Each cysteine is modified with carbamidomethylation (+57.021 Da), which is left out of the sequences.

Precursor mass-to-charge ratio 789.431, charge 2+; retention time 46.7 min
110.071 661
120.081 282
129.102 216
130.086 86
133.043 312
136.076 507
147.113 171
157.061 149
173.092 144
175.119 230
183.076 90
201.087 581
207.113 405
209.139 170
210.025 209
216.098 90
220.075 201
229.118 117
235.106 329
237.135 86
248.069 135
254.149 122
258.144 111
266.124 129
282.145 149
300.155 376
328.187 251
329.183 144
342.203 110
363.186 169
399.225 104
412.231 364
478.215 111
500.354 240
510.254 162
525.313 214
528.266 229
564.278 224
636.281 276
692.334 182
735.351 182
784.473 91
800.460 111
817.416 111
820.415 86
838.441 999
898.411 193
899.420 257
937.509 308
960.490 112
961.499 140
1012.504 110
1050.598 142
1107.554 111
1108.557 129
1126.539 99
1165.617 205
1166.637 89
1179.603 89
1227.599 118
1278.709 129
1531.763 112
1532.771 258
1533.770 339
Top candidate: EAVLDIVPTDIHQK (99%)
Mods: none
Elemental formula: C70H116N18O23
Share of listed intensity explained: 47%
Order not fixed by the main ion series: E1-A2, P8-D10, H12-Q13
Peak identities:
ion	m/z
immonium H	110.07
y_1-H2O+	129.10
y_1-NH3+	130.09
y_1+	147.11
a_2+	173.09
b_2-H2O+	183.08
b_2+	201.09
y_2-NH3+	258.14
b_3-H2O+	282.15
b_3+	300.16
internal-VLD	328.19
internal-LDI	342.20
internal-AVLD	399.23
y_3+	412.23
b_5-H2O+	510.25
y_4+	525.31
b_5+	528.27
internal-PTDIH	564.28
internal-PTDIHQ	692.33
y_7+	838.44
y_8+	937.51
y_9+	1050.60
y_10+	1165.62
b_11+	1166.64
y_11+	1278.71

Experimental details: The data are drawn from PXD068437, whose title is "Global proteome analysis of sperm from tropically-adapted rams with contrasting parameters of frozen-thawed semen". The sample comes from Ovis aries. The sample: strain: hair sheep. Protease: trypsin. Which instrument? Q Exactive Plus.